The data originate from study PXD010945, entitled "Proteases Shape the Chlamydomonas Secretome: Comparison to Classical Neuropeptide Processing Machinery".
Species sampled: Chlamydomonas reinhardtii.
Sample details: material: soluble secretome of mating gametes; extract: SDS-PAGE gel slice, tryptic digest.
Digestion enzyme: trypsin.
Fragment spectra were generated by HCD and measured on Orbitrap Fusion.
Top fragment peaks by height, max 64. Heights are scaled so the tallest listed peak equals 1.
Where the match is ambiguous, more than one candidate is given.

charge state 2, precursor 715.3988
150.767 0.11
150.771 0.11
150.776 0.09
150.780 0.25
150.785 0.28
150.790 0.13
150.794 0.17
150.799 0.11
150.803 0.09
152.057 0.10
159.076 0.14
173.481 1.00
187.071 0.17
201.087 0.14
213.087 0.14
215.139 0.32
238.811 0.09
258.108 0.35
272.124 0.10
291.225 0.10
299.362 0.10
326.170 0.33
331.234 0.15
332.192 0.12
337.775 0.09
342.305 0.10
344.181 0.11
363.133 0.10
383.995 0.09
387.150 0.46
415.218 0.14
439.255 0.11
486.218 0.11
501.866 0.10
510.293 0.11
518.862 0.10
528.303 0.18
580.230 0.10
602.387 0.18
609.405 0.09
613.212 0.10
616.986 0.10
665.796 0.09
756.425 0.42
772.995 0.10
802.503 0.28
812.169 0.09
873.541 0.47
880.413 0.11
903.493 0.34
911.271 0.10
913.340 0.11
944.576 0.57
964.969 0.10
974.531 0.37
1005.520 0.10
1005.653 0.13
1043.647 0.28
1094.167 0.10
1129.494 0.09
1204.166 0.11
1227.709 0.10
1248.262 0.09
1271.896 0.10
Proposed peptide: DAAEVAASLTGLALK (almost certain)
PTMs: none
Formula: C62H108N16O22
Monoisotopic mass: 1428.7824 Da
Explained intensity: 29%
Cleavages seen: 8 of 14
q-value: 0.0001
Organism: Chlamydomonas reinhardtii
Measured neutral mass: 1428.783 Da
Matched peaks: a2 (159.076) | b2 (187.071) | b3 (258.108) | internal AAE (272.124) | y3 (331.234) | b4 (387.150) | b5 (486.218) | y6 (602.387) | y8 (802.503) | y9 (873.541) | y10 (944.576) | y11 (1043.647)
Probable co-eluting peptide: ELTLAFPDIVNAK, charge 2, m/z 715.90; its peaks: y3 (332.192) | b3 (344.181) | b5 (528.303) | y7 (756.425) | y8 (903.493) | y9 (974.531)